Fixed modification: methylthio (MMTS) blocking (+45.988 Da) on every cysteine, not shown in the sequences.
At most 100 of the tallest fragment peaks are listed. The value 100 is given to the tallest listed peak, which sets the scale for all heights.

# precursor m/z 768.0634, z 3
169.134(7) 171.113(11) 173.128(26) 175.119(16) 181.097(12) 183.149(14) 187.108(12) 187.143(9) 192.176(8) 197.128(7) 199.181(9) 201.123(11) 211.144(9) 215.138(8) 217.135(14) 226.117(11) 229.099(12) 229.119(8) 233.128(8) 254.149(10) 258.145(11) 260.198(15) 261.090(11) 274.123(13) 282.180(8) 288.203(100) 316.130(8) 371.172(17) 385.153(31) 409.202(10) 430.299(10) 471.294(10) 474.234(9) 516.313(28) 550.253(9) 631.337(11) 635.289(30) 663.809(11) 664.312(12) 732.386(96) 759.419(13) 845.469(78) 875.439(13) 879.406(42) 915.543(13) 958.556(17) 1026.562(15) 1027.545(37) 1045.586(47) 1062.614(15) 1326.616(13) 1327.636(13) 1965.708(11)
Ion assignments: y(1) +R 175.119 | y(2) +I 288.203 | y(4) +LD 516.313 | y(5) +D 631.337 | y(6) +T 732.386 | y(7) +L 845.469 | y(8) +I 958.556 | y(9) +S 1045.586 | b(2) +LS 201.123 | b(8)-H2O 879.406 | b(12)-H2O 1326.616 | b(12)-H2O++ 663.809 | a(2) 173.128 | internal LT-CO 187.143 | internal LT-H2O 197.128 | internal LT 215.138 | internal DL 229.119 | b(12)-H2O++ isotope 664.312
Likeliest peptide: LSM(+15.99)ESPHVNVFSILTDLDIR 90%
Chemical formula: C101H164N26O33S; Monoisotopic mass: 2301.1675 Da; Share of listed intensity explained: 54%; Bonds covered: 9 of 19; Protein's organism: Saccharomyces cerevisiae; Measured neutral mass: 2301.168 Da
Probable co-eluting peptide: TPFQFADSVIGLIK, 2+, precursor 768.43. Ions: y(2) 260.198 | y(4) 430.299 | b(4) 474.234 | y(9) 915.543 | y(10) 1062.614

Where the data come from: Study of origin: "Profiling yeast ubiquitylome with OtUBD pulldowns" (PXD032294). Biological source: Saccharomyces cerevisiae. Sample details: material: whole cell lysate, affinity pulldown eluate; medium: YPD; time: mid-exponential phase. The protease here was trypsin. Instrument for these spectra: Q Exactive.